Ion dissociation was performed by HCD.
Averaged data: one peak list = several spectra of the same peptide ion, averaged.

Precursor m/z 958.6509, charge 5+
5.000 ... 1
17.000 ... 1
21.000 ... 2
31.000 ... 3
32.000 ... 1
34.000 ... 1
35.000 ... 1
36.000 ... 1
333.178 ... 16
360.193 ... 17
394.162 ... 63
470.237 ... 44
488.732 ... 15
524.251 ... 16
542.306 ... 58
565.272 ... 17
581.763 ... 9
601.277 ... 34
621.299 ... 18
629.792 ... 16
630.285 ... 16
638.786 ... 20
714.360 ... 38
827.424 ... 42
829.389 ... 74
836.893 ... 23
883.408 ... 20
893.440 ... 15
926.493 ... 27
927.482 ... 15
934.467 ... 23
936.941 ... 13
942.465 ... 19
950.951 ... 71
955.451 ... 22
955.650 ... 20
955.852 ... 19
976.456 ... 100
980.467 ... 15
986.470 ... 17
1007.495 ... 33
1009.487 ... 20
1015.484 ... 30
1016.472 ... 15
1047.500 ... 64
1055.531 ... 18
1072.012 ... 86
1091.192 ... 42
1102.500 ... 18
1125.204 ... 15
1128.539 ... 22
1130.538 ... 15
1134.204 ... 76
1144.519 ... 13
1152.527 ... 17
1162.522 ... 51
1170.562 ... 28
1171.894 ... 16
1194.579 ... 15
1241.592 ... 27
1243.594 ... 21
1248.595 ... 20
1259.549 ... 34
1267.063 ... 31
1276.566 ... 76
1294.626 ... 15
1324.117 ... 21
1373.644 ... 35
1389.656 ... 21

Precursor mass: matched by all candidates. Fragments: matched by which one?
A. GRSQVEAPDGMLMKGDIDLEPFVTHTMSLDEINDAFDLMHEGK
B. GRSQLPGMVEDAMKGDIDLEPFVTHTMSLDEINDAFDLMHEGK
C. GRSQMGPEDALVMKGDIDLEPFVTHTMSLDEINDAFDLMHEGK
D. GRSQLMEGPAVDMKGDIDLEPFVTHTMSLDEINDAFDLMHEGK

Answer B: GRSQLPGMVEDAMKGDIDLEPFVTHTMSLDEINDAFDLMHEGK. b and y ion matches: 29 for A, 33 for B, 28 for C and 29 for D.

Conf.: confident
Interpreted peaks:
- y3, 333.178
- y4, 470.237
- y5, 601.277
- y6, 714.360
- y7, 829.389
- y8, 976.456
- y8++, 488.732
- y9, 1047.500
- y9++, 524.251
- y10, 1162.522
- y10++, 581.763
- y11, 1276.566
- y11++, 638.786
- y12, 1389.656
- y20++, 1152.527
- y23++, 1324.117
- b5, 542.306
- b8, 827.424
- b9, 926.493
- b10, 1055.531
- b11, 1170.562
- b12, 1241.592
- b12++, 621.299
- b16++, 836.893
- b17++, 893.440
- b18++, 950.951
- b19++, 1007.495
- b20++, 1072.012
- b23++, 1243.594
- b26+++, 942.465
- b30+++, 1091.192
- b31+++, 1134.204
- b32+++, 1171.894
- y10-H2O, 1144.519
- y11-NH3, 1259.549
- y22-NH3++, 1267.063
- b9 isotope, 927.482